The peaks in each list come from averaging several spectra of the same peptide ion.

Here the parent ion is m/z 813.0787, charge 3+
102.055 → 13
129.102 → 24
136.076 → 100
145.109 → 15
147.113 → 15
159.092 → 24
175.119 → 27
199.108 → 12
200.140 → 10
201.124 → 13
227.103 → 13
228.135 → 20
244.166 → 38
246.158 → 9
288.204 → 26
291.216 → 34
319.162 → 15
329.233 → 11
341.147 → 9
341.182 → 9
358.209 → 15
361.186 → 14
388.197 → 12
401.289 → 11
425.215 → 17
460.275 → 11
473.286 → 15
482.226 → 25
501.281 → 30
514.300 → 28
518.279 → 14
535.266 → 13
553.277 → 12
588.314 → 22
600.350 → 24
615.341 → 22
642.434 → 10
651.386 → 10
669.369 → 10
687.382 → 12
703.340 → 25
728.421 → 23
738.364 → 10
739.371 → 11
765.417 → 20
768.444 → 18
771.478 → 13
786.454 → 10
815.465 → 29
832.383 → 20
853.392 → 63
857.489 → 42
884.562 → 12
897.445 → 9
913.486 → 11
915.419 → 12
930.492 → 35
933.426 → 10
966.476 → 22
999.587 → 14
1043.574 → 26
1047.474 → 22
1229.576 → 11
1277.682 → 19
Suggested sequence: (+144.10)-TDVQDETNISFIDSLTPELR, near certain, 99%
PTMs: an iTRAQ 4-plex tag on the N-terminus | Calculated mass: 2436.2142 Da | Intensity explained: 29% | Cleavages seen: 14 of 19 | Order taken from the database: V3-Q4, S10-F11, S14-T16, P17-E18
Fragment ions:
imm(E)	102.055
whole tag	145.109
y1+	175.119
b1+	246.158
y2+	288.204
b2+	361.186
y4+	514.300
b4+	588.314
b5+	703.340
y7+	815.465
b6+	832.383
b7-H2O+	915.419
y8+	930.492
b7+	933.426
y9+	1043.574
b8+	1047.474
b10-H2O+	1229.576
y11+	1277.682

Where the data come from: In terms of species, the sample is from Plasmodium falciparum. Fragmented by HCD.